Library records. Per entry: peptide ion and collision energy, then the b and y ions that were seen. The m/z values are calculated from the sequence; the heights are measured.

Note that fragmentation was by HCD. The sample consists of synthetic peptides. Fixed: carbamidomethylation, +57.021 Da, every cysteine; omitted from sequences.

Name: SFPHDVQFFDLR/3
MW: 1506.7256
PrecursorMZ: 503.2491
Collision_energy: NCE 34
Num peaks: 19
175.119 16 y1
235.108 45 b2
275.653 1 y4²⁺
288.203 100 y2
292.627 1 b5²⁺
403.230 23 y3
469.219 1 b4
550.298 24 y4
584.246 6 b5
588.793 16 y9²⁺
637.320 11 y10²⁺
683.315 7 b6
697.367 35 y5
811.373 7 b7
825.425 8 y6
924.494 12 y7
958.442 1 b8
1039.521 25 y8
1176.580 1 y9

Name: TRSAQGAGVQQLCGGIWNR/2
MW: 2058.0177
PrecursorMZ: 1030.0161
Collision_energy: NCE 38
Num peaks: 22
175.119 100 y1
258.156 20 b2
289.162 11 y2
345.188 8 b3
416.225 11 b4
475.241 29 y3
544.284 10 b5
601.305 8 b6
645.347 9 y5
672.342 11 b7
828.432 11 b9
862.399 37 y7
956.491 8 b10
975.483 27 y8
1084.549 10 b11
1103.542 19 y9
1197.633 8 b12
1231.600 20 y10
1330.668 7 y11
1387.690 25 y12
1515.749 8 y14
1714.844 8 y16

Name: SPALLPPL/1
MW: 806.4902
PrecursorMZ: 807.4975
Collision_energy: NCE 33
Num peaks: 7
185.092 2 b2
229.155 27 y2
256.129 22 b3
326.207 100 y3
369.213 28 b4
439.292 2 y4
482.297 9 b5

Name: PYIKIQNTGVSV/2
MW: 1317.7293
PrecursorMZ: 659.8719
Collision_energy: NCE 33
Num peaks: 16
118.086 17 y1
205.118 100 y2
261.123 74 b2
374.207 26 b3
479.771 6 b8²⁺
502.302 14 b4
508.282 11 b9²⁺
615.386 17 b5
743.445 12 b6
857.488 9 b7
945.536 8 y9
958.536 5 b8
1015.557 28 b9
1058.620 9 y10
1114.625 9 b10
1221.684 7 y11

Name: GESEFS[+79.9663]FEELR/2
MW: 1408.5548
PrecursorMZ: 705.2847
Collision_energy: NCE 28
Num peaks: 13
175.119 62 y1
187.071 100 b2
274.103 63 b3
288.203 68 y2
403.146 24 b4
417.246 42 y3
504.215 17 y7²⁺
546.288 78 y4
612.253 20 y9²⁺
693.357 54 y5
860.355 83 y6
1007.423 46 y7
1223.498 31 y9

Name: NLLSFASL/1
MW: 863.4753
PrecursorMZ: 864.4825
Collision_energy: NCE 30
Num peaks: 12
132.102 2 y1
219.134 19 y2
228.134 100 b2
290.171 13 y3
341.218 90 b3
428.250 27 b4
437.239 6 y4
524.271 5 y5
575.319 6 b5
637.356 3 y6
646.356 12 b6
733.388 4 b7

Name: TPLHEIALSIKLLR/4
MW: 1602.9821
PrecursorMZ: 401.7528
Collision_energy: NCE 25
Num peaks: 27
175.119 3 y1
199.108 2 b2
225.129 2 b4²⁺
265.195 3 y4²⁺
288.203 4 y2
289.650 2 b5²⁺
321.737 2 y5²⁺
365.253 8 y6²⁺
401.287 22 y3
421.795 7 y7²⁺
431.606 30 y11³⁺
449.251 2 b4
457.313 21 y8²⁺
469.301 30 y12³⁺
501.652 100 y13³⁺
513.855 9 y9²⁺
529.382 11 y4
578.293 2 b5
578.377 13 y10²⁺
642.466 3 y5
646.906 21 y11²⁺
703.448 4 y12²⁺
729.498 6 y6
762.414 1 b7
842.582 1 y7
913.619 2 y8
1026.703 2 y9

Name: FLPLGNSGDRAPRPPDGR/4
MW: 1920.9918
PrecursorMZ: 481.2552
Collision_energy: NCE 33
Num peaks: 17
175.119 8 y1
232.140 30 y2
261.160 7 b2
271.140 2 y5²⁺
341.193 6 y9³⁺
347.167 2 y3
397.717 2 y7²⁺
433.236 3 y8²⁺
465.568 2 y13³⁺
484.575 51 y14³⁺
511.286 5 y9²⁺
522.269 52 y15³⁺
541.273 6 y5
554.620 100 y16³⁺
597.310 2 y11²⁺
726.359 4 y14²⁺
782.901 1 y15²⁺

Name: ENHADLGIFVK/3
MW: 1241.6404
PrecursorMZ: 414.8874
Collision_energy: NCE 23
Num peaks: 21
147.113 23 y1
197.128 11 y3²⁺
246.181 19 y2
253.670 11 y4²⁺
282.181 4 y5²⁺
284.112 4 b5²⁺
338.723 4 y6²⁺
369.164 2 b7²⁺
381.152 3 b3
393.250 100 y3
452.189 2 b4
500.285 3 y9²⁺
506.334 33 y4
557.306 5 y10²⁺
563.355 92 y5
567.216 32 b5
676.439 6 y6
680.300 5 b6
737.321 26 b7
791.466 1 y7
850.405 4 b8